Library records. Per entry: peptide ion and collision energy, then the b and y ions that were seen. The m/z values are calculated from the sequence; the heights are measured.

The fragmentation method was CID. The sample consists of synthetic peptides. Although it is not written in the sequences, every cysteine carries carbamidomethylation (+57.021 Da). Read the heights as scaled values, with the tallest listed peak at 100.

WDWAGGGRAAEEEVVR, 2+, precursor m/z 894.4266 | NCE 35
274.1874 1 y2
302.1135 1 b2
373.2558 2 y3
479.2199 1 b9++
488.1928 1 b3
502.2984 4 y4
529.7831 1 y9++
558.2938 1 y10++
559.2300 1 b4
586.8046 1 y11++
615.3153 1 y12++
616.2514 1 b5
631.3409 5 y5
643.7811 1 b12++
650.8339 1 y13++
673.2729 1 b6
708.3024 1 b13++
730.2944 1 b7
743.8735 100 y14++
757.8366 1 b14++
760.3835 1 y6
801.3870 1 y15++
807.3708 1 b15++
831.4207 2 y7
886.3954 4 b8
902.4578 2 y8
957.4326 1 b9
1028.4697 1 b10
1058.5588 1 y9
1115.5803 1 y10
1157.5123 4 b11
1172.6018 1 y11
1229.6233 1 y12
1286.5549 3 b12
1300.6604 1 y13
1415.5974 3 b13
1486.7397 1 y14
1514.6659 1 b14
1613.7343 2 b15

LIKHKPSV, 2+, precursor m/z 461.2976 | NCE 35
205.1183 4 y2
227.1754 11 b2
284.1661 7 y5++
302.1711 32 y3
310.7158 1 b5++
348.2136 87 y6++
355.2704 8 b3
359.2421 3 b6++
402.7581 20 b7++
404.7556 45 y7++
430.2660 25 y4
492.3293 4 b4
567.3250 100 y5
620.4243 20 b5
695.4199 67 y6
717.4770 1 b6
804.5090 1 b7
808.5040 1 y7

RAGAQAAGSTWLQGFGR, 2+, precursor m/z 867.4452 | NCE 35
285.1670 2 b3
342.1828 5 b8++
356.2041 15 b4
379.2088 7 y3
436.2227 26 b10++
436.2303 26 y4
484.2627 18 b5
526.2696 5 y9++
529.2623 13 b11++
555.2997 17 b6
564.2889 19 y5
590.2989 3 y11++
626.3369 37 b7
649.8336 4 b13++
677.3729 26 y6
678.3444 23 b14++
683.3583 30 b8
725.3653 3 y14++
751.8786 8 b15++
770.3904 22 b9
780.3893 6 b16++
789.3946 7 y16++
863.4523 7 y7
871.4380 12 b10
964.4999 25 y8
1051.5320 18 y9
1057.5173 53 b11
1108.5535 40 y10
1170.6014 90 b12
1179.5906 43 y11
1250.6277 40 y12
1298.6600 100 b13
1355.6815 31 b14
1378.6863 11 y13
1449.7234 5 y14
1502.7499 12 b15
1506.7448 32 y15
1559.7714 34 b16
1577.7819 48 y16